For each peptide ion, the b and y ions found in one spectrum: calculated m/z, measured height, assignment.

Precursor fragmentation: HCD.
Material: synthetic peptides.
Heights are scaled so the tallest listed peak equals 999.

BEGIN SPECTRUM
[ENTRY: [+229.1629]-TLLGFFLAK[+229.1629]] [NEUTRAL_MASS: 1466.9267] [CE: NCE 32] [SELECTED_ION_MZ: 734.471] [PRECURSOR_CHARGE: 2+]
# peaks
331.218=509 = b1+
376.276=470 = y1+
444.302=719 = b2+
447.313=470 = y2+
557.386=809 = b3+
560.397=350 = y3+
614.407=330 = b4+
707.465=470 = y4+
761.476=440 = b5+
854.534=270 = y5+
908.544=320 = b6+
911.555=999 = y6+
1021.628=320 = b7+
1024.639=480 = y7+
1092.666=240 = b8+
1137.723=330 = y8+
END SPECTRUM

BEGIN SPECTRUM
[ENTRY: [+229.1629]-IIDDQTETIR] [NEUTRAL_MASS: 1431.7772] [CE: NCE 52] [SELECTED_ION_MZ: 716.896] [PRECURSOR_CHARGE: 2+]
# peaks
175.119=999 = y1+
288.203=140 = y2+
343.254=719 = b1+
389.251=180 = y3+
456.338=280 = b2+
518.293=40 = y4+
571.365=519 = b3+
619.341=20 = y5+
686.392=609 = b4+
747.400=60 = y6+
814.451=100 = b5+
862.427=30 = y7+
END SPECTRUM

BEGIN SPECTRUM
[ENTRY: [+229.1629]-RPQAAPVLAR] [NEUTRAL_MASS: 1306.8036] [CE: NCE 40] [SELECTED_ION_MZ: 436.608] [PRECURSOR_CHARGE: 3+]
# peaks
175.119=999 = y1+
193.639=50 = b1++
242.166=30 = b2++
246.156=110 = y2+
278.184=100 = y5++
306.195=100 = b3++
341.714=130 = b4++
359.240=210 = y3+
377.232=519 = b5++
386.271=80 = b1+
425.758=639 = b6++
458.309=230 = y4+
475.293=480 = b7++
483.324=230 = b2+
531.835=70 = b8++
555.361=609 = y5+
567.353=50 = b9++
611.383=40 = b3+
626.398=160 = y6+
682.420=50 = b4+
697.436=120 = y7+
753.457=150 = b5+
825.494=40 = y8+
850.510=20 = b6+
922.547=200 = y9+
949.578=110 = b7+
END SPECTRUM

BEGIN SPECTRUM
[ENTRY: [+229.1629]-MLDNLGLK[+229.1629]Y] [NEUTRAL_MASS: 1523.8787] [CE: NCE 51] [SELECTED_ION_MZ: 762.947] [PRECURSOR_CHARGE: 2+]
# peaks
361.211=819 = b1+
474.295=240 = b2+
539.339=160 = y2+
589.322=999 = b3+
652.423=30 = y3+
703.365=400 = b4+
709.445=70 = y4+
816.449=80 = b5+
822.529=20 = y5+
873.470=90 = b6+
936.572=10 = y6+
END SPECTRUM

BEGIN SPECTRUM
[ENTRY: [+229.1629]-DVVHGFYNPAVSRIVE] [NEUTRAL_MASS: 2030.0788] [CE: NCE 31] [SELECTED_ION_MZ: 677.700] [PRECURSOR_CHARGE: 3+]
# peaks
148.060=30 = y1+
247.129=20 = y2+
340.700=340 = b4++
345.197=30 = b1+
369.211=999 = b5++
435.756=160 = y8++
442.745=529 = b6++
444.266=60 = b2+
516.314=10 = y4+
524.277=210 = b7++
543.334=230 = b3+
581.298=420 = b8++
603.346=60 = y5+
629.825=30 = b9++
665.343=30 = b10++
680.393=70 = b4+
702.414=70 = y6+
737.414=30 = b5+
744.883=10 = y13++
773.452=60 = y7+
870.504=310 = y8+
884.483=30 = b6+
984.547=100 = y9+
1047.546=10 = b7+
1147.611=50 = y10+
1161.589=20 = b8+
END SPECTRUM

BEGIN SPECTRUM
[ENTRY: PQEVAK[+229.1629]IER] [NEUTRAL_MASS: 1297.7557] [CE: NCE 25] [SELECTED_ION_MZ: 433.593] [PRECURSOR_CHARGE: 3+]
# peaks
175.119=70 = y1+
226.119=200 = b2+
355.161=60 = b3+
387.755=30 = y4++
417.246=20 = y3+
423.274=150 = y5++
441.766=30 = b6++
454.230=20 = b4+
472.808=230 = y6++
537.329=999 = y7++
562.829=10 = b8++
601.359=729 = y8++
END SPECTRUM

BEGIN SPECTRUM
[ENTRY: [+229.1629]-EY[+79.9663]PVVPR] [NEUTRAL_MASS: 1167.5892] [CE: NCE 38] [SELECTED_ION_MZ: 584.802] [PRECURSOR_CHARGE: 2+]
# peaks
175.119=200 = y1+
272.172=999 = y2+
359.213=120 = b1+
371.240=110 = y3+
567.361=60 = y5+
602.242=140 = b2+
699.295=20 = b3+
798.364=160 = b4+
810.391=40 = y6+
897.432=200 = b5+
END SPECTRUM